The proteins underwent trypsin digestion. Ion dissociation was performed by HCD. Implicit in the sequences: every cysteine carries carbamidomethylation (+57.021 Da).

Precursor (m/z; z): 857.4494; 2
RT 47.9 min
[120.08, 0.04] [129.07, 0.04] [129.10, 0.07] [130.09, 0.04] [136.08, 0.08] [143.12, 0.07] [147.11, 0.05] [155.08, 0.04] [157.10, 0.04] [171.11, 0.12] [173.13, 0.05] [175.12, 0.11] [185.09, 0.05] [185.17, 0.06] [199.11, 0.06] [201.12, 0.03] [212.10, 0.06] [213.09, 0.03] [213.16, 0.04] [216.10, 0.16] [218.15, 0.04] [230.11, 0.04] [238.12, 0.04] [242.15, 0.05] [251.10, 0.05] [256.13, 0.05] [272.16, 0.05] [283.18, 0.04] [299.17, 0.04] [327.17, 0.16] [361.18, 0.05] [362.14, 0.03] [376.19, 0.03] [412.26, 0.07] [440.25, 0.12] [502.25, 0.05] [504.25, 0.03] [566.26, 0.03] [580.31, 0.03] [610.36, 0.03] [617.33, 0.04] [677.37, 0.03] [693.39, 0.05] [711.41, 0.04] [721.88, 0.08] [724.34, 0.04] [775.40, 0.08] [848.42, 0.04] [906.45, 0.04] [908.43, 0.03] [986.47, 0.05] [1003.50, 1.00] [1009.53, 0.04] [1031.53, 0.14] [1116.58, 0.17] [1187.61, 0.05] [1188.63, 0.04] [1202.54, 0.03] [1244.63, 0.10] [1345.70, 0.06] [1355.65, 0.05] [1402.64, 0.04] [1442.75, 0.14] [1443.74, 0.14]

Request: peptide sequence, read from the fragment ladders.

The precursor appears at m/z 857.4494 with charge 2+; its neutral mass is 1712.884 Da.

For the y series, read from the C-terminus and start from water plus a proton (19.018):
y1 175.12: +156.10 = R
y(n) 376.19: +201.07 = a gap that may be N + S (this step gives no order)
y(n) 504.25: +128.06 = Q
y(n) 617.33: +113.08 = L/I
y(n) 775.40: +158.07 = a gap that may be A + S, or G + T (this step gives no order)
y(n) 906.45: +131.05 = M
y(n) 1003.50: +97.05 = P
y(n) 1116.58: +113.08 = L/I
y(n) 1187.61: +71.03 = A
y(n) 1244.63: +57.02 = G
y(n) 1345.70: +101.07 = T
y(n) 1442.75: +97.05 = P
Whole peptide (MH+) minus the last y ion: 271.14 = a gap that may be D + R (this step gives no order)

b ladder, read from the N-terminal end, beginning with a proton (1.007):
b2 171.11: +170.10 = a gap that may be A + V, or G + L/I (this step gives no order)
b3 272.16: +101.05 = T
b(n) 711.41: +439.25 = an unresolved gap

Sequence with mass gaps: {170.10}TPTGALPM{158.07}LQ{201.07}R. Read L as L or I.

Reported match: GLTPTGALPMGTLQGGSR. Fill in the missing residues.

The gap of 170.10 is GL, calculated 170.106.
The gap of 158.07 is GT, calculated 158.069.
The gap of 201.07 is GGS, calculated 201.075.
The whole peptide comes to 1712.888 Da, against 1712.884 measured.

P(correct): 90%
Fragment ions:
129.07 → internal GA
143.12 → a2
171.11 → b2
175.12 → y1
199.11 → internal TP
212.10 → internal TGA-H2O
230.11 → internal TGA
238.12 → internal PTG-H2O
242.15 → internal LQ
256.13 → internal PTG
272.16 → b3
299.17 → internal LQG
327.17 → internal PTGA
376.19 → y4
440.25 → internal PTGAL
502.25 → y10++
504.25 → y5
580.31 → b7-H2O
617.33 → y6
693.39 → b8-H2O
711.41 → b8
721.88 → y15++
775.40 → y8
906.45 → y9
986.47 → y10-NH3
1003.50 → y10
1116.58 → y11
1187.61 → y12
1244.63 → y13
1345.70 → y14
1442.75 → y15
1443.74 → y15 isotope